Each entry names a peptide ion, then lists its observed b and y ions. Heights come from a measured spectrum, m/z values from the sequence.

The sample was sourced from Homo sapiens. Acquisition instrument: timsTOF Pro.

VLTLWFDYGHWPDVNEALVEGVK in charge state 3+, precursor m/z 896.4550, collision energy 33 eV
(314.207, 100) (b(3))
(427.292, 31) (b(4))
(613.371, 38) (b(5))
(715.435, 76) (y(7))
(906.949, 60) (y(16) 2+)
(958.520, 54) (y(9))
(1037.997, 68) (y(18) 2+)
(1095.551, 31) (b(9))
(1131.037, 43) (y(19) 2+)
(1238.103, 40) (y(21) 2+)

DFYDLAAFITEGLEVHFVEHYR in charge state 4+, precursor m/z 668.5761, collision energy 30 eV
(426.166, 61) (b(3))
(475.241, 60) (y(3))
(541.193, 83) (b(4))
(604.284, 68) (y(4))
(608.299, 90) (y(9) 2+)
(654.277, 64) (b(5))
(693.352, 100) (y(11) 2+)
(725.314, 41) (b(6))
(757.873, 80) (y(12) 2+)
(796.351, 65) (b(7))
(808.397, 54) (y(13) 2+)
(850.421, 76) (y(6))
(864.939, 91) (y(14) 2+)
(938.473, 89) (y(15) 2+)
(973.992, 64) (y(16) 2+)
(987.480, 55) (y(7))
(1009.510, 91) (y(17) 2+)

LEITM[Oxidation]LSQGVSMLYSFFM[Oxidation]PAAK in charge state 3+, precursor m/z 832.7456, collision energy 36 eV
(457.726, 64) (y(8) 2+)
(680.344, 66) (y(6))
(717.385, 95) (b(6))
(804.417, 88) (b(7))
(914.444, 100) (y(8))
(1077.507, 11) (y(9))

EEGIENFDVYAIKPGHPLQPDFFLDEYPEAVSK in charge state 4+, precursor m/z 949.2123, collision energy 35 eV
(234.145, 40) (y(2))
(397.208, 42) (y(7) 2+)
(404.250, 44) (y(4))
(429.198, 43) (b(4))
(533.293, 6) (y(5))
(558.241, 65) (b(5))
(630.346, 90) (y(6))
(649.319, 82) (y(11) 2+)
(672.284, 19) (b(6))
(793.409, 47) (y(7))
(803.393, 100) (b(14) 2+)
(819.352, 51) (b(7))
(828.893, 34) (y(14) 2+)
(922.452, 21) (y(8))
(934.379, 29) (b(8))
(948.960, 67) (b(17) 2+)
(949.465, 74) (y(16) 2+)
(1033.447, 87) (b(9))
(1037.479, 35) (y(9))
(1118.058, 46) (b(20) 2+)
(1207.605, 45) (y(21) 2+)

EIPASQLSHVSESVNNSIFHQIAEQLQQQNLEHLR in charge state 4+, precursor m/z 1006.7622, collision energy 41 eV
(288.203, 100) (y(2))
(425.262, 30) (y(3))
(498.256, 26) (b(5))
(554.305, 45) (y(4))
(626.314, 44) (b(6))
(639.849, 33) (y(10) 2+)
(667.389, 44) (y(5))
(683.336, 31) (b(13) 2+)
(703.879, 60) (y(11) 2+)
(739.398, 27) (b(7))
(781.432, 34) (y(6))
(826.430, 20) (b(8))
(890.429, 26) (b(17) 2+)
(909.490, 33) (y(7))
(924.490, 19) (y(15) 2+)
(946.971, 47) (b(18) 2+)
(1037.549, 22) (y(8))
(1062.558, 32) (b(10))
(1066.553, 48) (y(17) 2+)
(1149.590, 9) (b(11))
(1209.606, 24) (b(22) 2+)
(1278.691, 22) (y(10))
(1280.654, 38) (y(21) 2+)
(1309.646, 13) (b(24) 2+)

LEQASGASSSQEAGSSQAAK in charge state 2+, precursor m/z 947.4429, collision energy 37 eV
(289.187, 52) (y(3))
(371.193, 14) (b(3))
(417.246, 100) (y(4))
(442.230, 42) (b(4))
(504.278, 81) (y(5))
(529.262, 40) (b(5))
(586.283, 19) (b(6))
(591.310, 39) (y(6))
(648.331, 55) (y(7))
(657.320, 51) (b(7))
(744.352, 25) (b(8))
(831.384, 59) (b(9))
(848.411, 38) (y(9))
(976.469, 54) (y(10))
(1063.501, 56) (y(11))
(1237.566, 7) (y(13))
(1390.608, 55) (b(15))

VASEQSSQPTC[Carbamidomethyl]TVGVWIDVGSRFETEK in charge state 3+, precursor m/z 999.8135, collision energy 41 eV
(377.203, 25) (y(3))
(387.187, 29) (b(4))
(515.246, 49) (b(5))
(584.286, 19) (y(10) 2+)
(602.278, 72) (b(6))
(640.828, 49) (y(11) 2+)
(653.314, 22) (y(5))
(809.415, 31) (y(6))
(811.912, 73) (y(14) 2+)
(817.369, 100) (b(8))
(861.446, 57) (y(15) 2+)
(914.421, 59) (b(9))
(1042.510, 51) (y(18) 2+)
(1052.537, 30) (y(9))
(1091.036, 77) (y(19) 2+)
(1242.097, 57) (y(22) 2+)
(1306.126, 91) (y(23) 2+)
(1449.682, 19) (y(26) 2+)